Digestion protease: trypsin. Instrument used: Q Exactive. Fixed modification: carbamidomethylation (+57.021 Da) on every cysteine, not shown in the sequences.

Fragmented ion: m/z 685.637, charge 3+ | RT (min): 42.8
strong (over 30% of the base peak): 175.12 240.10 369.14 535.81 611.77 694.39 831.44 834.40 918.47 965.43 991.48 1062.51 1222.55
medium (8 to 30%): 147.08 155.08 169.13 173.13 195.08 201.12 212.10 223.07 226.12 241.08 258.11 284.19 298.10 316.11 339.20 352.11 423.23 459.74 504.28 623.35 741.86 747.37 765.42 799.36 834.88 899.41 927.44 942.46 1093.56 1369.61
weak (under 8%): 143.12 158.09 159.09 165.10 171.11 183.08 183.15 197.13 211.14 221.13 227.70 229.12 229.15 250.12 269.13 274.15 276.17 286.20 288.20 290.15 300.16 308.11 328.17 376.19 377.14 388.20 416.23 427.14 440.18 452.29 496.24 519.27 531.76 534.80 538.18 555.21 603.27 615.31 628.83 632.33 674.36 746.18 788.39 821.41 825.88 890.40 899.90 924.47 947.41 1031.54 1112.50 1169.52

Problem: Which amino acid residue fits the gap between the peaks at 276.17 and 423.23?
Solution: The gap comes to 147.06. The residue that fits is phenylalanine (F), residue mass 147.07.

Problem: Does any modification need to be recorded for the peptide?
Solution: No, there is none to report.

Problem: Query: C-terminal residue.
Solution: Arginine [R].

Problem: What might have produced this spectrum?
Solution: EQEADLFCACHASIFTR
Chance of being right: 0.99

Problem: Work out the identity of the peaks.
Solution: 158.09 y1-NH3, 173.13 SI-CO internal, 175.12 y1, 201.12 SI internal, 229.12 DL internal, 240.10 b2-H2O, 241.08 b2-NH3, 258.11 b2, 276.17 y2, 298.10 EAD-H2O internal, 300.16 ADL internal, 308.11 FC internal, 316.11 EAD internal, 369.14 b3-H2O, 416.23 y7²⁺, 423.23 y3, 440.18 b4-H2O, 496.24 y8²⁺, 531.76 y9²⁺, 555.21 b5-H2O, 603.27 y10-NH3²⁺, 611.77 y10²⁺, 623.35 y5, 694.39 y6, 741.86 y12²⁺, 799.36 y13²⁺, 825.88 y14-H2O²⁺, 831.44 y7, 834.88 y14²⁺, 890.40 y15-H2O²⁺, 899.41 y15²⁺, 991.48 y8, 1062.51 y9, 1222.55 y10, 1369.61 y11

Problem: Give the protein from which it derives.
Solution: Iron-sulfur cluster-binding protein, Rieske family (MXAN_7381, Q1CVT5), residues 225 to 241.

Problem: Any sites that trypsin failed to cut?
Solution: No missed sites.

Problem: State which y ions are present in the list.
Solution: y1, y2, y3, y5, y6, y7, y8, y9, y10, y11, y12, y13, y14 and y15.